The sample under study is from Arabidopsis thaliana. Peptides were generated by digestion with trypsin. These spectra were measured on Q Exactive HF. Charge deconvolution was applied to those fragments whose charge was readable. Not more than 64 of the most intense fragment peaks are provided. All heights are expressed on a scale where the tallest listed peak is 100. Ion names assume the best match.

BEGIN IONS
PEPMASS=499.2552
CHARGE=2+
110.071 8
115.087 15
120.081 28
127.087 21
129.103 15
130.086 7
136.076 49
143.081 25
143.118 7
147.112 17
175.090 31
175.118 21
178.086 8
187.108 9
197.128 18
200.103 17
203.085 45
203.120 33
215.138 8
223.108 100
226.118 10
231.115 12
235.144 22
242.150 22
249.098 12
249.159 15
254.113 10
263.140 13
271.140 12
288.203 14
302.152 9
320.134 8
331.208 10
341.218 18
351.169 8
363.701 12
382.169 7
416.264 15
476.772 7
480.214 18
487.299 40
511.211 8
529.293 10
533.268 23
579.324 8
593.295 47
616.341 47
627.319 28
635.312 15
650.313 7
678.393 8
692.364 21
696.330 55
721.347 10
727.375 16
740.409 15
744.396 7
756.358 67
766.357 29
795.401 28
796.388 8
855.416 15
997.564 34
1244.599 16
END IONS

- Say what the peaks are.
  y1+ 175.118; a3+ 226.118; b3+ 254.113; y2+ 288.203; y6-H2O++ 363.701; b4+ 382.169; y3+ 416.264; y4+ 487.299; b5+ 511.211; y5+ 616.341; y6-NH3+ 727.375; y6+ 744.396

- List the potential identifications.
  1) (pyro)-QAAQEAQIR	90%
Probable co-eluting peptide: AAVYLEM(ox)GK, charge 2, m/z 499.25; its peaks: b2+ 143.081; y1+ 147.112; b3+ 242.150; y3+ 351.169; y4+ 480.214; y5+ 593.295; y6+ 756.358